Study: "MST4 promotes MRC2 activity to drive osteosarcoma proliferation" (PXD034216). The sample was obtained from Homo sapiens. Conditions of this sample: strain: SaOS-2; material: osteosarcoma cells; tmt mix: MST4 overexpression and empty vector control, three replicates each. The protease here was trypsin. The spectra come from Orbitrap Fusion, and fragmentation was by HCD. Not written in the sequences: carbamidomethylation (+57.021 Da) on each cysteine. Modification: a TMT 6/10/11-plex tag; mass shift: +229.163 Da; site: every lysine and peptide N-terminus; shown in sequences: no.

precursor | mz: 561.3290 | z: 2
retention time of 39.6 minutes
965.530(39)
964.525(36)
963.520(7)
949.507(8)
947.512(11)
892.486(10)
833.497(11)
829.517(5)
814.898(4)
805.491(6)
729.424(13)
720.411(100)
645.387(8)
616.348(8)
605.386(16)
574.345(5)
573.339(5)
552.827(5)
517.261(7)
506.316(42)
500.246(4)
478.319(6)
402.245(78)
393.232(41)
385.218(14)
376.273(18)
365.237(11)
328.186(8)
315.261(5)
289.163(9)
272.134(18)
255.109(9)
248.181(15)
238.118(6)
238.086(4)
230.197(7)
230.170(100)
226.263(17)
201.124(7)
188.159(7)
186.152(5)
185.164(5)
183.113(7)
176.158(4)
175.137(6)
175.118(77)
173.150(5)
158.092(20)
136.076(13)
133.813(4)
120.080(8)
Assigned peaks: y1 (175.118) | y2 (289.163) | y3 (402.245) | y5 (616.348) | y6 (729.424) | b1 (393.232) | b2 (506.316) | b3 (605.386) | b4 (720.411) | b5 (833.497) | y1-NH3 (158.092) | y2-NH3 (272.134) | y3-NH3 (385.218) | y4-NH3 (500.246) | a1 (365.237) | a2 (478.319) | int IVD (328.186) | immonium Y (136.076) | whole tag (230.170)
Suggested sequence: YIVDLNR
Assignment confidence: 99%
Calculated monoisotopic mass: 1120.6443 Da; Bonds covered: 6 of 6; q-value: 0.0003; From protein: WASH complex subunit 5 (WASHC5, Q12768); Position in protein: 105-111; Organism: Homo sapiens; Order not fixed by the main ion series: none